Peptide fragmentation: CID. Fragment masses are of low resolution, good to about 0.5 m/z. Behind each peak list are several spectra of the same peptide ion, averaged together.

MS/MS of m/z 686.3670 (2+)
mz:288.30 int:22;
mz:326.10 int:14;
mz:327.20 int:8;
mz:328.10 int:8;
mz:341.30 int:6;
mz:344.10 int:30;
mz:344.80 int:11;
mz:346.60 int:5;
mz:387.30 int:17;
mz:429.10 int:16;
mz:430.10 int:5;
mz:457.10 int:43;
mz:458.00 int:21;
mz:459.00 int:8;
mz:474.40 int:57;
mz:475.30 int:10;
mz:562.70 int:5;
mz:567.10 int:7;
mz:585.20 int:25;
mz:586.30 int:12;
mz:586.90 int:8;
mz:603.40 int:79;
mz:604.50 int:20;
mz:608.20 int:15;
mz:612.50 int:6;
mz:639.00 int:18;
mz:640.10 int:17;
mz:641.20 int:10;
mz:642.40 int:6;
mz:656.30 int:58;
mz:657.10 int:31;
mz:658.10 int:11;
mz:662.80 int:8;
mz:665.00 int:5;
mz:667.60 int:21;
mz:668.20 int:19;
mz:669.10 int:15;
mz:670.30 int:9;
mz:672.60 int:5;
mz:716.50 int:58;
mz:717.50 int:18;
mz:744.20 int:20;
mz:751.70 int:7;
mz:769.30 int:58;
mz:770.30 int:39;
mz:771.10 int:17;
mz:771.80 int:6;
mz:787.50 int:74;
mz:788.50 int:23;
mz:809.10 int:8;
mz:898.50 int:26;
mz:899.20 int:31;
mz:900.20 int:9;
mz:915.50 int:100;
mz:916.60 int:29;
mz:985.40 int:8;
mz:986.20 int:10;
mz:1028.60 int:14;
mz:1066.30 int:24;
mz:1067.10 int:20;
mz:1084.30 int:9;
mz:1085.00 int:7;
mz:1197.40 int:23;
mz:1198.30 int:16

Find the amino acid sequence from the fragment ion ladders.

At charge 2+, a precursor m/z of 686.3670 gives a neutral mass of 1370.719 Da.

Series: y; read from: C-terminus; start: water plus a proton (19.018):
y2 288.30: +269.28 = a mass that would fit L/I + R
y3 387.30: +99.00 = V
y4 474.40: +87.10 = S
y5 603.40: +129.00 = E
y6 716.50: +113.10 = L/I
y7 787.50: +71.00 = A
y8 915.50: +128.00 = K/Q
y9 1028.60: +113.10 = L/I
How far from the last y ion to MH+? 343.13 = a gap, left open

b ions: N-terminus first, starting mass one proton (1.007):
b 344.10: +343.09 = a gap, left open
b 457.10: +113.00 = L/I
b 585.20: +128.10 = K/Q
b 656.30: +71.10 = A
b 769.30: +113.00 = L/I
b 898.50: +129.20 = E
b 985.40: +86.90 = S
From the end of the b ladder to the whole peptide (MH+, less water): 368.32 = a gap, left open

These singly charged ions give only part of the sequence: {343.09}L(K/Q)ALESV{269.28}. Mass does not tell L from I, so L stands for either.

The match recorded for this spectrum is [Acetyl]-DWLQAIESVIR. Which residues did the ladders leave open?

343.09: [Acetyl]-DW, 343.117 by calculation
269.28: IR, 269.185 by calculation
Whole peptide: calculated 1370.719 Da, measured 1370.719.

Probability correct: 0.99
Interpreted peaks: [(288.30, "y2"), (387.30, "y3"), (474.40, "y4"), (603.40, "y5"), (716.50, "y6"), (787.50, "y7"), (915.50, "y8"), (1028.60, "y9"), (344.10, "b2"), (457.10, "b3"), (585.20, "b4"), (656.30, "b5"), (769.30, "b6"), (898.50, "b7"), (985.40, "b8"), (326.10, "b2-18"), (567.10, "b4-18"), (429.10, "a3"), (475.30, "y4 13C"), (586.30, "b4 13C"), (604.50, "y5 13C"), (717.50, "y6 13C"), (788.50, "y7 13C"), (916.60, "y8 13C")]